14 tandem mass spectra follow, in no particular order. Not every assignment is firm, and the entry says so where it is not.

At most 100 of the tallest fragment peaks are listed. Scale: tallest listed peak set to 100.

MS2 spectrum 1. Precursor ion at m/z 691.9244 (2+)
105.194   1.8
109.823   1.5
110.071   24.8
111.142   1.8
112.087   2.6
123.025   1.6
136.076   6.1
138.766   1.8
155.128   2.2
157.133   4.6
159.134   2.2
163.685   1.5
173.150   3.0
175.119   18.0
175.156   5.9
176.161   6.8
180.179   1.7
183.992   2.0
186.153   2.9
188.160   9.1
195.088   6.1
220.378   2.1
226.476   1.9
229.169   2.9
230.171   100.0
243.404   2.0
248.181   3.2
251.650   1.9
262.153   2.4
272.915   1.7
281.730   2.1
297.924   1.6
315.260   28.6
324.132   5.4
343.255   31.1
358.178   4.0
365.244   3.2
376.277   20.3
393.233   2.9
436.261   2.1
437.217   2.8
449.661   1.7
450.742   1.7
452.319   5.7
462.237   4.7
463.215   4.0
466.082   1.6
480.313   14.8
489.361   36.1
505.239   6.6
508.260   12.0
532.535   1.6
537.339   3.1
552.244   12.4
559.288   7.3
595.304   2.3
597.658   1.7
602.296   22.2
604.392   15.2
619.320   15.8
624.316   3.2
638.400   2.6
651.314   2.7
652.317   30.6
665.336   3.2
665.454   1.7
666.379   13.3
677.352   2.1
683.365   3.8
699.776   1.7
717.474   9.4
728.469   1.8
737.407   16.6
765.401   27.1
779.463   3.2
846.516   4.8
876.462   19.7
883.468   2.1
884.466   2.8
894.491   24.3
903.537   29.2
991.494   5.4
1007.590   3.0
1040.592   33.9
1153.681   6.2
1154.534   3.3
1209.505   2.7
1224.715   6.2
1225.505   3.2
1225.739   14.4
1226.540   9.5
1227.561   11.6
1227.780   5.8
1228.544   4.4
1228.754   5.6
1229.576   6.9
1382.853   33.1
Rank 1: (+229.16)-IHGEIDIK(+229.16) (99%)
Precursor error: +0.5 ppm; Cleavages seen: 7 of 7; Protein's organism: Mus musculus
Peak identities:
110.071,immonium H
230.171,intact tag
315.260,a1
324.132,int(HGE)
343.255,b1
376.277,y1
437.217,int(HGEI)
452.319,a2
480.313,b2
489.361,y2
537.339,b3
604.392,y3
666.379,b4
717.474,y4
779.463,b5
846.516,y5
894.491,b6
903.537,y6
1040.592,y7
1382.853,precursor

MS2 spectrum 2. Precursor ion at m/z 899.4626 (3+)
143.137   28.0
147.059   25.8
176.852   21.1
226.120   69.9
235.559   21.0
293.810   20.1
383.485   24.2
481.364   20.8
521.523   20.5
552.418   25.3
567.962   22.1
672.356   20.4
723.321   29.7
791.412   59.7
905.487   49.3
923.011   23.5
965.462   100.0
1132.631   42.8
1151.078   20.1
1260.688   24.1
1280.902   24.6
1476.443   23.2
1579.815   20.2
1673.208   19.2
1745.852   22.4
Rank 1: (+229.16)-MVTTEC(+71.04)PQFVQNINIENLFR (90%)
Precursor error: -0.2 ppm; Cleavages seen: 5 of 19; Protein's organism: Mus musculus
Peak identities:
791.412,b5
905.487,y7
965.462,b6
1132.631,y9
1260.688,y10

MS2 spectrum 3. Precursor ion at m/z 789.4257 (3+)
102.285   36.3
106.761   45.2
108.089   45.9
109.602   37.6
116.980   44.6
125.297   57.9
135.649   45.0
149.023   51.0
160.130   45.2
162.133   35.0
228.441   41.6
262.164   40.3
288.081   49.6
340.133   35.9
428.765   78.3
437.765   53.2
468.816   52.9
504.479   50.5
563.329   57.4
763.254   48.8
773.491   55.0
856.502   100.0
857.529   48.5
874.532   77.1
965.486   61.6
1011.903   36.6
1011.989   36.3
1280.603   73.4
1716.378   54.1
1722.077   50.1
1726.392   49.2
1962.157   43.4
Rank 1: (+229.16)-FVSPLTLVADEGWFIAESR (60%)
Peak identities:
563.329,b3
856.502,b6-H2O
874.532,b6
965.486,y8
1280.603,y11

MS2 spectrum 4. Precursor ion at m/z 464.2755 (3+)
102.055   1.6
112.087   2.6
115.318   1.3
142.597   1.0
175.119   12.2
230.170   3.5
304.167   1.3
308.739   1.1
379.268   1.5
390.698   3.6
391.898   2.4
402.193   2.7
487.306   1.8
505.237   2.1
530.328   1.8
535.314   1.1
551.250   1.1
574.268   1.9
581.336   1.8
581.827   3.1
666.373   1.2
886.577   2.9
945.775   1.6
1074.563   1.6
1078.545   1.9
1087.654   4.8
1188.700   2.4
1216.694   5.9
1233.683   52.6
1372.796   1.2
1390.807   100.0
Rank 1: (+229.16)-GK(+229.16)IESNER (90%)
Precursor error: +4.7 ppm; Cleavages seen: 5 of 7; Protein's organism: Mus musculus
Peak identities:
102.055,immonium E
112.087,immonium R-NH3
175.119,y1
230.170,intact tag
379.268,b3++
487.306,b5++
505.237,y4
886.577,b4
1087.654,b6
1188.700,a7
1216.694,b7
1390.807,precursor

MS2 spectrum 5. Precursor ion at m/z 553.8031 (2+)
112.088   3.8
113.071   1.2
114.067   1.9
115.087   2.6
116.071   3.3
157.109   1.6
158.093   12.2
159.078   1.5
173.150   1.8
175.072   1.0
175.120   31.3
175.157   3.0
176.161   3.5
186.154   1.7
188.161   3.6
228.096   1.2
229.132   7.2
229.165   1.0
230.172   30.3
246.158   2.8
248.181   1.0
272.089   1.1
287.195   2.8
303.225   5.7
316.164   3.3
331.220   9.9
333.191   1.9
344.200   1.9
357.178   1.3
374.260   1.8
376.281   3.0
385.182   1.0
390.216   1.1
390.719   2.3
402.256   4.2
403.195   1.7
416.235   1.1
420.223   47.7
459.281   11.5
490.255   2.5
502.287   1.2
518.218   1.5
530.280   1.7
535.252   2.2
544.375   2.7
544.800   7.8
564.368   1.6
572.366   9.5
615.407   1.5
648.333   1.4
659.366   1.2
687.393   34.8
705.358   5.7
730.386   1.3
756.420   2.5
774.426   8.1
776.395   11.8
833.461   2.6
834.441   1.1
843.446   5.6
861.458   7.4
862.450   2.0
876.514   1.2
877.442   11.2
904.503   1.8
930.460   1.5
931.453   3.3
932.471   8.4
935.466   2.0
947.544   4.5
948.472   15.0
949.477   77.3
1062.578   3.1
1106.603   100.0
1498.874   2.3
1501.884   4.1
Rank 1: (+229.16)-TAGLDSSAR (99%)
Precursor error: -1.3 ppm; Cleavages seen: 8 of 8; Protein's organism: Mus musculus
Peak identities:
112.088,immonium R-NH3
157.109,y1-H2O
158.093,y1-NH3
159.078,int(SA)
175.072,int(SS)
175.120,y1
229.132,y2-NH3
230.172,intact tag
246.158,y2
303.225,a1
316.164,y3-NH3
331.220,b1
333.191,y3
357.178,int(AGLD)
374.260,a2
402.256,b2
403.195,y4-NH3
420.223,y4
459.281,b3
535.252,y5
544.800,precursor-H2O++
572.366,b4
648.333,y6
687.393,b5
705.358,y7
756.420,b6-H2O
774.426,b6
776.395,y8
833.461,a7
843.446,b7-H2O
861.458,b7
1106.603,precursor

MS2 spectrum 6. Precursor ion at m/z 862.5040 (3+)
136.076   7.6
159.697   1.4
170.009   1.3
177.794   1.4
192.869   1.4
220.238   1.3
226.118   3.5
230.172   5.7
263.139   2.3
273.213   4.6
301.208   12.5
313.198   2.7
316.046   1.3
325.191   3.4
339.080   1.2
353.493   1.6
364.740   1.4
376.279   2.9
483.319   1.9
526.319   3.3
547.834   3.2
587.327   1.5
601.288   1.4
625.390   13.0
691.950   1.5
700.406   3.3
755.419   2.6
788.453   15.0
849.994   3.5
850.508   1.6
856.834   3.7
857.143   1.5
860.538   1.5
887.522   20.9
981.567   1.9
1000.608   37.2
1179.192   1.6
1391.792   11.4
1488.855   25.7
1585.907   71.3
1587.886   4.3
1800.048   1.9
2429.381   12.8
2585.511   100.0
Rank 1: (+229.16)-APQVYVLPPPAEEMTK(+229.16)K(+229.16) (99%)
Precursor error: -0.2 ppm; Cleavages seen: 11 of 16
Peak identities:
136.076,immonium Y
226.118,int(PQ)
230.172,intact tag
263.139,int(VY)
273.213,a1
301.208,b1
325.191,int(PQV)
376.279,y1
483.319,y4++
526.319,b3
547.834,y5++
625.390,b4
700.406,int(PQVYVL)
788.453,b5
849.994,y11++
856.834,precursor-NH3+++
887.522,b6
1000.608,b7
1391.792,y8
1488.855,y9
1585.907,y10
2585.511,precursor

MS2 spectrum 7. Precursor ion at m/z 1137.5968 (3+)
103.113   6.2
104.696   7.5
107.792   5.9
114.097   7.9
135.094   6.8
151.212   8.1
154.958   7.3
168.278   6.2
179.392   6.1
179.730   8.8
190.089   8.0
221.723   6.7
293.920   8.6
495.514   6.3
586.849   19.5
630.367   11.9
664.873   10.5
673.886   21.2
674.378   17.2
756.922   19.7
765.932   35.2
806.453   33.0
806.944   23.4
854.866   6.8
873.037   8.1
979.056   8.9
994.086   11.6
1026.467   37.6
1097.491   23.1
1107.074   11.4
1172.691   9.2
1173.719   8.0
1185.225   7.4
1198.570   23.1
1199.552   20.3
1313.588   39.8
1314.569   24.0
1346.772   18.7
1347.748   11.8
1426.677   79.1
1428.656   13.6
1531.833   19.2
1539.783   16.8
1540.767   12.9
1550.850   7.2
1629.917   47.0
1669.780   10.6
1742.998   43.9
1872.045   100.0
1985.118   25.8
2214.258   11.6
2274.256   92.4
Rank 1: (+229.16)-K(+229.16)EIEVDSSPSVLEILDTAGTEQFASMR (90%)
Precursor error: -0.2 ppm; Cleavages seen: 12 of 26
Peak identities:
586.849,b6++
630.367,b7++
664.873,b8-H2O++
673.886,b8++
756.922,b10-H2O++
765.932,b10++
806.453,b11-H2O++
806.944,b11-NH3++
1026.467,y9
1097.491,y10
1172.691,b6
1198.570,y11
1313.588,y12
1346.772,b8
1426.677,y13
1629.917,b11
1742.998,b12
1872.045,b13
1985.118,b14

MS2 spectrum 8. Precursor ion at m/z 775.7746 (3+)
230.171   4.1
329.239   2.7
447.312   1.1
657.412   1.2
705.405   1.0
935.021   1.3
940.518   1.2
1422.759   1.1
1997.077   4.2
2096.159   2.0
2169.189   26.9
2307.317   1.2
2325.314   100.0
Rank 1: (+229.16)-VGAFTVVC(+71.04)K(+229.16)DAEEAK(+229.16) (90%)
Precursor error: +0.1 ppm; Cleavages seen: 5 of 14; Protein's organism: Mus musculus
Peak identities:
230.171,intact tag
329.239,b1
447.312,y2
705.405,b5
935.021,y12++
1422.759,y8
1997.077,y14
2325.314,precursor

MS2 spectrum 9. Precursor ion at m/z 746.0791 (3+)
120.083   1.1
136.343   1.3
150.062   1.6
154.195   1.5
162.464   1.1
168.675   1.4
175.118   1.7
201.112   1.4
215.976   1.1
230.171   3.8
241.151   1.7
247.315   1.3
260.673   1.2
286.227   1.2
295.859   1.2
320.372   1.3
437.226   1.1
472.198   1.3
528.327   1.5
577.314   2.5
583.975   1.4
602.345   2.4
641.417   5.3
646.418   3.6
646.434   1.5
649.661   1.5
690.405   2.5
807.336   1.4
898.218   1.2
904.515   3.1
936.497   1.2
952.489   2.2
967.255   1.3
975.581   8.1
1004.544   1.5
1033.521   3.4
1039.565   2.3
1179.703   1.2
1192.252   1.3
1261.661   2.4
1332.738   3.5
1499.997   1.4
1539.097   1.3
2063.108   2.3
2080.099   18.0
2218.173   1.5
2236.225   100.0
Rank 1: (+229.16)-FAELVDELDLTDK(+229.16)NR (99%)
Precursor error: +0.1 ppm; Cleavages seen: 7 of 14; Protein's organism: Mus musculus
Peak identities:
120.083,immonium F
175.118,y1
230.171,intact tag
577.314,b3
602.345,y8++
646.418,y3
690.405,b4
904.515,b6
975.581,y6
1033.521,b7
1261.661,b9
1332.738,y9
2236.225,precursor

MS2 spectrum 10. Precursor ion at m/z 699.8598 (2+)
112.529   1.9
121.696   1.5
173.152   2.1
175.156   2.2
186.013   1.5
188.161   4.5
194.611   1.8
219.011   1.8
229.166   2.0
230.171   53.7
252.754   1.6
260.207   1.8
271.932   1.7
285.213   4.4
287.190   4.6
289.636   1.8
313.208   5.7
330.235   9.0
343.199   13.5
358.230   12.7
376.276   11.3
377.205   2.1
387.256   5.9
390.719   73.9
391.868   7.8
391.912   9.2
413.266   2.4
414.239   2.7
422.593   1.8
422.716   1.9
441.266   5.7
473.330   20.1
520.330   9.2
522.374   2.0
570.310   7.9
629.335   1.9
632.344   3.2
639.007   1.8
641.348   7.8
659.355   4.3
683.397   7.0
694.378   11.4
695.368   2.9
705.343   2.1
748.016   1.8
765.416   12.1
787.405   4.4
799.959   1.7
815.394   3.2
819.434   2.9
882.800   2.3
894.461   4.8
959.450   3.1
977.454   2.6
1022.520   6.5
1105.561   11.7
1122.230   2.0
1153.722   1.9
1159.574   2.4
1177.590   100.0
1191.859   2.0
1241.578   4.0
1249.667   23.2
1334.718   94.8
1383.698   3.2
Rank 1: (+229.16)-M(+15.99)QEAC(+71.04)GSK(+229.16) (90%)
Precursor error: +0.1 ppm; Cleavages seen: 6 of 7; Protein's organism: Mus musculus
Peak identities:
230.171,intact tag
376.276,y1
377.205,b1
441.266,b2-CH4SO
520.330,y3
570.310,b3-CH4SO
641.348,b4-CH4SO
694.378,y4
705.343,b4
765.416,y5
815.394,b5-CH4SO
894.461,y6
959.450,b7-CH4SO
1022.520,y7

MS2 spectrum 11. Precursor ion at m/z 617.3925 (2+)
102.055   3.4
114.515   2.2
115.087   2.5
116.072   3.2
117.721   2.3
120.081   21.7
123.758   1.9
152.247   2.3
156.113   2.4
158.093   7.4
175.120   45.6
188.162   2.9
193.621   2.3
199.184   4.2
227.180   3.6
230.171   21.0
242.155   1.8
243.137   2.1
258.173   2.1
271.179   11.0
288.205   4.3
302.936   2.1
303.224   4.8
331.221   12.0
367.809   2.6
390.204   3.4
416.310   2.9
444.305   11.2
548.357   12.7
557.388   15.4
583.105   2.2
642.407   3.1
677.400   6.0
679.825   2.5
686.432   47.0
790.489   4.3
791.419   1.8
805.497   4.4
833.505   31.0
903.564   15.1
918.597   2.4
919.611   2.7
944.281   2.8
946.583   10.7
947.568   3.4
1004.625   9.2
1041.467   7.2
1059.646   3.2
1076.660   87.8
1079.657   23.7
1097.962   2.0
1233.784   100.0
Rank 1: (+229.16)-TLIEFLLR (99%)
Precursor error: +0.7 ppm; Cleavages seen: 7 of 7; Protein's organism: Mus musculus
Peak identities:
102.055,immonium E
120.081,immonium F
158.093,y1-NH3
175.120,y1
230.171,intact tag
243.137,int(IE)
271.179,y2-NH3
288.205,y2
303.224,a1
331.221,b1
390.204,int(IEF)
416.310,a2
444.305,b2
548.357,y4
557.388,b3
677.400,y5
686.432,b4
790.489,y6
833.505,b5
903.564,y7
946.583,b6
1233.784,precursor

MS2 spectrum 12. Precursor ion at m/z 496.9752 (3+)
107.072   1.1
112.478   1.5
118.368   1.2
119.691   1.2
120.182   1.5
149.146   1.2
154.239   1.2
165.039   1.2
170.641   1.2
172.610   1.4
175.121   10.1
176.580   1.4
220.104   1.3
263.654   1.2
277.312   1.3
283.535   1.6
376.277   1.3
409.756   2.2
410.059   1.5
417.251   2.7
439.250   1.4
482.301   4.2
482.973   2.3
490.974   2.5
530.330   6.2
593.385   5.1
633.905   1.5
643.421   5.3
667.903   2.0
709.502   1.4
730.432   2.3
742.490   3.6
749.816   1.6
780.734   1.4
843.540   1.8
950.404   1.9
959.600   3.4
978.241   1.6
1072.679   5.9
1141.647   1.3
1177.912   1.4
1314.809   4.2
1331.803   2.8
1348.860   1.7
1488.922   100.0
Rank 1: (+229.16)-RPYTVILIER (99%)
Precursor error: +0.7 ppm; Cleavages seen: 7 of 9; Protein's organism: Mus musculus
Peak identities:
175.121,y1
417.251,y3
490.974,precursor-H2O+++
530.330,y4
593.385,b8++
643.421,y5
742.490,y6
843.540,y7
959.600,b6
1072.679,b7
1314.809,b9
1488.922,precursor

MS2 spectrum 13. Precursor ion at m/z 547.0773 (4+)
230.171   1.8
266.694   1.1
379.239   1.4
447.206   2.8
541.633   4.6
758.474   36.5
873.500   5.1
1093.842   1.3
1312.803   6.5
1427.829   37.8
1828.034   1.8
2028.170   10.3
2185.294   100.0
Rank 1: (+229.16)-ILVGNK(+229.16)NDDPERK(+229.16) (90%)
Precursor error: -1.6 ppm; Cleavages seen: 3 of 12; Protein's organism: Mus musculus
Peak identities:
230.171,intact tag
266.694,y2++
758.474,y4
873.500,y5
1312.803,b8
1427.829,b9
2185.294,precursor

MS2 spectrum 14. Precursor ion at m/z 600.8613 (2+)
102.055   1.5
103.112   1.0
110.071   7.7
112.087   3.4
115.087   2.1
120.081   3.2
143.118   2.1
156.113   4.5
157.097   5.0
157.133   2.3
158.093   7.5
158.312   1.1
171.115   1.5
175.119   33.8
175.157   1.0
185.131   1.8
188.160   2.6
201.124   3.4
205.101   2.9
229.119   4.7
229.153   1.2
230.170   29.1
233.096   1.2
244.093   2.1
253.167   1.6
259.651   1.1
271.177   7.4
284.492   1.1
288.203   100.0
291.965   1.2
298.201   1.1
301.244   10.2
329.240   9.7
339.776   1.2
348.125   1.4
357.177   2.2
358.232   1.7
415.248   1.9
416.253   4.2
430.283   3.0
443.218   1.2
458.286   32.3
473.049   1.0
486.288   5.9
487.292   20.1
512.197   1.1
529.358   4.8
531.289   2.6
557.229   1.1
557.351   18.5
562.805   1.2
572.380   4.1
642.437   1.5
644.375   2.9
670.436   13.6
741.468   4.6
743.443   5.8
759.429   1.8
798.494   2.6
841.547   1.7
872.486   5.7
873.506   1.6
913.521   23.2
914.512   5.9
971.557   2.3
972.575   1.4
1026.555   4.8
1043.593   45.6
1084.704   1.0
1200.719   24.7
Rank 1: (+229.16)-VEVLAGDLR (99%)
Precursor error: +0.3 ppm; Cleavages seen: 8 of 8; Protein's organism: Mus musculus
Peak identities:
102.055,immonium E
112.087,immonium R-NH3
157.133,int(LA-CO)
158.093,y1-NH3
175.119,y1
185.131,int(LA)
201.124,int(EV-CO)
229.119,int(EV)
230.170,intact tag
244.093,int(AGD)
271.177,y2-NH3
288.203,y2
301.244,a1
329.240,b1
357.177,int(LAGD)
430.283,a2
458.286,b2
529.358,a3
531.289,y5
557.351,b3
642.437,a4
644.375,y6
670.436,b4
741.468,b5
743.443,y7
798.494,b6
872.486,y8
913.521,b7
1200.719,precursor

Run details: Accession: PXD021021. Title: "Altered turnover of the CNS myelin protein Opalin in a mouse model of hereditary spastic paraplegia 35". Material from Mus musculus was analysed. The study asks how loss of fatty acid 2-hydroxylase (FA2H), the cause of spastic paraplegia 35, changes the protein make-up of central nervous system myelin. Brain myelin from wild-type and FA2H knockout mice aged 6, 13 and 17 months was compared by TMT-labelled quantitative proteomics. Cleavage enzyme: trypsin. Which instrument? LTQ Orbitrap Velos. Peaks come from MaxQuant's processed lists, in which most multiply charged fragments are given as 1+.